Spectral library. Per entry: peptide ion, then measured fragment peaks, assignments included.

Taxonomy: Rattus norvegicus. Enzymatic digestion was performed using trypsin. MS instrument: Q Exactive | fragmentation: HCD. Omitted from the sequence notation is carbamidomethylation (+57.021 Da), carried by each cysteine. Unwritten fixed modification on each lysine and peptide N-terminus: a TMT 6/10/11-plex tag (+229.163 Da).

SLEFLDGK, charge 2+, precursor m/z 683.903
mass=101.727;height=1
mass=102.268;height=1
mass=103.996;height=2
mass=106.961;height=1
mass=108.241;height=2
mass=110.071;height=2
mass=119.036;height=2
mass=140.020;height=2
mass=148.461;height=2
mass=153.110;height=3
mass=156.821;height=2
mass=178.220;height=4
mass=178.228;height=100
mass=186.153;height=3
mass=187.745;height=3
mass=226.205;height=2
mass=230.169;height=27 (intact tag)
mass=263.681;height=3
mass=289.207;height=3 (a_1)
mass=301.731;height=3
mass=317.202;height=5 (b_1)
mass=333.860;height=2
mass=341.018;height=3
mass=355.069;height=4
mass=359.027;height=19
mass=362.310;height=2
mass=376.275;height=5 (y_1)
mass=395.070;height=2
mass=408.371;height=3
mass=429.087;height=4
mass=433.296;height=23 (y_2)
mass=502.319;height=3
mass=548.323;height=4 (y_3)
mass=559.328;height=12 (b_3)
mass=651.907;height=5
mass=706.398;height=4 (b_4)
mass=787.854;height=3
mass=808.474;height=3 (y_5)
mass=934.507;height=16 (b_6)
mass=937.520;height=5 (y_6)
mass=1009.553;height=4
mass=1058.311;height=3
mass=1099.639;height=3
mass=1194.659;height=9
mass=1209.654;height=3
mass=1210.664;height=4
mass=1211.676;height=22
mass=1212.677;height=45
P(correct): 99%